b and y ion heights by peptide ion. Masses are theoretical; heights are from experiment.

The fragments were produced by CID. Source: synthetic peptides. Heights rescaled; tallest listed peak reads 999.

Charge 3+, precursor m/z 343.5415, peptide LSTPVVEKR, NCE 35
152.111 1 y2 2+
175.119 8 y1
201.123 135 b2
216.632 1 y3 2+
266.166 4 y4 2+
302.171 2 b3
303.214 29 y2
315.700 8 y5 2+
364.227 243 y6 2+
399.224 5 b4
414.751 999 y7 2+
427.753 1 b8 2+
432.257 306 y3
458.267 811 y8 2+
498.292 3 b5
531.325 11 y4
597.361 1 b6
630.393 5 y5
726.403 1 b7
727.446 5 y6

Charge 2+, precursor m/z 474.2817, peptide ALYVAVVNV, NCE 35
185.128 33 b2
232.129 91 y2
331.198 566 y3
348.192 28 b3
430.266 163 y4
447.260 115 b4
501.303 90 y5
518.297 119 b5
600.372 15 y6
617.366 999 b6
716.434 135 b7
763.435 45 y7
830.477 138 b8

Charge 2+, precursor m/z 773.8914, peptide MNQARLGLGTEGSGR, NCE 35
232.140 20 y2
246.091 50 b2
319.172 38 y3
332.156 9 y7 2+
374.149 105 b3
376.194 880 y4
386.200 13 b7 2+
417.209 15 y9 2+
445.186 80 b4
471.253 53 b9 2+
505.237 119 y5
586.298 28 b11 2+
587.320 176 y12 2+
601.287 397 b5
606.284 147 y6
651.350 169 y13 2+
658.325 27 b13 2+
663.306 589 y7
686.836 130 b14 2+
708.371 105 y14 2+
714.372 193 b6
776.390 12 y8
833.411 906 y9
884.477 323 b8
941.499 133 b9
946.495 932 y10
1042.546 228 b10
1102.596 15 y11
1171.589 999 b11
1173.633 224 y12
1228.610 105 b12
1301.692 6 y13
1315.642 63 b13
1372.664 176 b14
1415.735 1 y14

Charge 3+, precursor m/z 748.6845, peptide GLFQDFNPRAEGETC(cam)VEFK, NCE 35
294.181 37 y2
318.181 93 b3
392.189 19 y6 2+
423.224 9 y3
446.240 58 b4
456.710 6 y7 2+
485.221 3 y8 2+
522.292 14 y4
538.270 31 b9 2+
561.267 137 b5
573.788 20 b10 2+
585.261 20 y10 2+
638.309 101 b11 2+
663.311 81 y11 2+
666.820 19 b12 2+
682.323 41 y5
708.335 128 b6
711.838 999 y12 2+
731.341 131 b13 2+
768.859 553 y13 2+
781.865 28 b14 2+
783.371 61 y6
822.378 180 b7
842.393 883 y14 2+
861.881 21 b15 2+
912.413 25 y7
919.431 31 b8
969.435 90 y8
1049.470 35 b18 2+
1075.532 8 b9
1094.012 1 y18 2+
1098.477 13 y9
1146.569 4 b10
1169.514 26 y10
1275.612 2 b11
1461.676 1 b13

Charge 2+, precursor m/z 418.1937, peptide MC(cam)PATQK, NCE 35
147.113 13 y1
224.132 1 y4 2+
272.658 8 y5 2+
275.171 104 y2
292.078 543 b2
352.673 91 y6 2+
376.219 28 y3
389.131 12 b3
447.256 6 y4
460.168 8 b4
544.309 999 y5
561.216 1 b5
689.275 7 b6
704.340 56 y6

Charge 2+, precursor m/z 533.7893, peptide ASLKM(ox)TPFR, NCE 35
159.076 10 b2
175.119 107 y1
272.160 25 b3
274.149 16 b5 2+
322.187 39 y2
334.165 9 y5 2+
373.199 26 b7 2+
398.213 390 y6 2+
400.255 97 b4
419.240 274 y3
454.755 412 y7 2+
498.271 326 y8 2+
520.288 458 y4
547.291 98 b5
648.339 106 b6
667.323 999 y5
745.391 10 b7
795.418 278 y6
892.460 98 b8
908.502 58 y7
995.534 6 y8

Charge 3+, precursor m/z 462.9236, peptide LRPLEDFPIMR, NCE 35
175.119 12 y1
184.126 2 b3 2+
210.125 1 y3 2+
240.668 2 b4 2+
258.652 547 y4 2+
270.192 29 b2
305.190 60 b5 2+
306.159 64 y2
332.186 93 y5 2+
362.703 56 b6 2+
367.245 4 b3
389.699 28 y6 2+
419.243 145 y3
436.237 999 b7 2+
454.221 28 y7 2+
480.329 12 b4
484.764 92 b8 2+
516.296 705 y4
541.306 19 b9 2+
559.289 25 y9 2+
606.826 10 b10 2+
609.372 54 b5
637.340 3 y10 2+
663.365 25 y5
724.399 120 b6
778.392 34 y6
871.467 200 b7
907.434 1 y7
968.520 1 b8

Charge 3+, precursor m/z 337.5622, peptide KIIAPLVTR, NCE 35
138.587 1 y2 2+
175.119 38 y1
178.139 1 b3 2+
188.121 137 y3 2+
213.657 11 b4 2+
242.186 4 b2
262.184 343 b5 2+
276.167 312 y2
293.190 153 y5 2+
318.726 235 b6 2+
328.708 62 y6 2+
355.270 24 b3
368.260 199 b7 2+
375.235 999 y3
385.250 9 y7 2+
418.784 35 b8 2+
426.307 300 b4
441.792 14 y8 2+
488.319 112 y4
523.360 384 b5
585.372 13 y5
636.444 211 b6
656.409 4 y6
735.513 1 b7